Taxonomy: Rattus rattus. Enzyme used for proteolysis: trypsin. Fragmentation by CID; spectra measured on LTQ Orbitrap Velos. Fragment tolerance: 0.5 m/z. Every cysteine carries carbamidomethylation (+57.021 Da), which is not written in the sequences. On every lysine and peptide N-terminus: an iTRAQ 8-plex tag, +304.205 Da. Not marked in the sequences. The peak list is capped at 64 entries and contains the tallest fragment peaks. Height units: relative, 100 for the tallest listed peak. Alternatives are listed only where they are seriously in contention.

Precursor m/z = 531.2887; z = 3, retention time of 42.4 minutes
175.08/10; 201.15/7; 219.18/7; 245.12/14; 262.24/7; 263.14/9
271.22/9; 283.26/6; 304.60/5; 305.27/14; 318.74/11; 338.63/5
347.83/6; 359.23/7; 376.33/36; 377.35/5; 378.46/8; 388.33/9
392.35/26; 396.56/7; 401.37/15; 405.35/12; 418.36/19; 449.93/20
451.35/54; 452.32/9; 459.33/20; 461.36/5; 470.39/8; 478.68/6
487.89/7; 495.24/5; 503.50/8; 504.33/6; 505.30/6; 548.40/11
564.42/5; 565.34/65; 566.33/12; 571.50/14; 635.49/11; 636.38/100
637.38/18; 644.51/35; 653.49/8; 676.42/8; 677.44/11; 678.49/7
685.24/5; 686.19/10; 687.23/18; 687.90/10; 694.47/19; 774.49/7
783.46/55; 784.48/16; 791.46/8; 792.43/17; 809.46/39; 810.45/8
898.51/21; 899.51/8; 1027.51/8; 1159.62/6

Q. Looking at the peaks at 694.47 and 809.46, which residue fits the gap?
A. That is a gap of 114.99, so it matches aspartate (D) (residue mass 115.03).

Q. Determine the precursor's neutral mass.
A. (m/z − 1.00728) × 3 = 1590.844 Da.

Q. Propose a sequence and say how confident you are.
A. AM[Oxidation]LFDENK (firm, 99%)

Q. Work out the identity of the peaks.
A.
m/z 283.26: y2++
m/z 318.74: b3++
m/z 347.83: y3++
m/z 376.33: b1
m/z 377.35: b1 iso1
m/z 392.35: b4++
m/z 405.35: y4++
m/z 449.93: b5++
m/z 451.35: y1
m/z 452.32: y1 iso1
m/z 478.68: y5++
m/z 495.24: a2
m/z 548.40: y2-NH3
m/z 565.34: y2
m/z 566.33: y2 iso1
m/z 571.50: b7++
m/z 636.38: b3
m/z 637.38: b3 iso1
m/z 676.42: y3-H2O
m/z 677.44: y3-NH3
m/z 694.47: y3
m/z 783.46: b4
m/z 784.48: b4 iso1
m/z 791.46: y4-H2O
m/z 792.43: y4-NH3
m/z 809.46: y4
m/z 810.45: y4 iso1
m/z 898.51: b5
m/z 899.51: b5 iso1
m/z 1027.51: b6

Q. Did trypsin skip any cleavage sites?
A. Zero.

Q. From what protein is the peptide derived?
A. Serine/threonine-protein kinase MRCK beta (Cdc42bpb, Q7TT49, Rattus norvegicus), residues 767 to 774.

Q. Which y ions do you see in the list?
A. y1, y2, y3, y4 and y5.